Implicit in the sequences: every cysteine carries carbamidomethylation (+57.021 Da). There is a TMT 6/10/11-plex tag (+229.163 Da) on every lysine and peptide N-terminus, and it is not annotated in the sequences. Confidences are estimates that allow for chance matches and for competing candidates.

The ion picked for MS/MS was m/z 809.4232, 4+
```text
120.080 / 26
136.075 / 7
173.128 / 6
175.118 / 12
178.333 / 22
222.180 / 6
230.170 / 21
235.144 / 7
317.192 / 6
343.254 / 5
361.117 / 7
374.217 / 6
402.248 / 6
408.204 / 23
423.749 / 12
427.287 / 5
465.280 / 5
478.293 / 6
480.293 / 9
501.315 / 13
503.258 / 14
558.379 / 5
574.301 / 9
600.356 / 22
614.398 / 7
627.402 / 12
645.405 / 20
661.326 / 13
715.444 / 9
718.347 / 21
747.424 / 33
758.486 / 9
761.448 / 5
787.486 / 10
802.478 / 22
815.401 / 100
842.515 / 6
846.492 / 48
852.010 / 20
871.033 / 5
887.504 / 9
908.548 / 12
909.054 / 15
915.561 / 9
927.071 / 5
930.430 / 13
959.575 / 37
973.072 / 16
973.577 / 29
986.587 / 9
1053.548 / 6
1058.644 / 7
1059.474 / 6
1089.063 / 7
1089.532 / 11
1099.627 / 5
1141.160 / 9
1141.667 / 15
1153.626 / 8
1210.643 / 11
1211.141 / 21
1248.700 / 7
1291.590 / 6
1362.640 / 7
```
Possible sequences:
1) LQEFVLVASKELECAEDPGSAGEAAR | confident
Error: -0.2 ppm
Explained intensity: 62%
From protein: Ubiquitin carboxyl-terminal hydrolase 19 (USP19, O94966)
Species: Homo sapiens
Order not fixed by the main ion series: Q2-E3, A8-K10, C14-A15, S20-A21, G22-E23
Peak identities: 175.118 [y(1)] | 317.192 [y(3)] | 503.258 [y(5)] | 661.326 [y(7)] | 718.347 [y(8)] | 815.401 [y(9)] | 408.204 [y(9) 2+] | 930.430 [y(10)] | 1059.474 [y(11)] | 343.254 [b(1)] | 600.356 [b(3)] | 747.424 [b(4)] | 846.492 [b(5)] | 959.575 [b(6)] | 1058.644 [b(7)] | 787.486 [b(10) 2+] | 852.010 [b(11) 2+] | 908.548 [b(12) 2+] | 973.072 [b(13) 2+] | 1210.643 [b(17) 2+] | 361.117 [ECA internal] | 120.080 [immonium F] | 230.170 [cleaved tag] | 909.054 [b(12) 2+ iso1] | 973.577 [b(13) 2+ iso1] | 1211.141 [b(17) 2+ iso1]

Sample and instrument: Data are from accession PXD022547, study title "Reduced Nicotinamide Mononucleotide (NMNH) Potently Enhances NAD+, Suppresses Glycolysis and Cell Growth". Source species: Homo sapiens. Sample conditions: material: cultured cells. The peptides come from proteins digested with trypsin. Note that the data were acquired on Orbitrap Fusion Lumos with HCD fragmentation.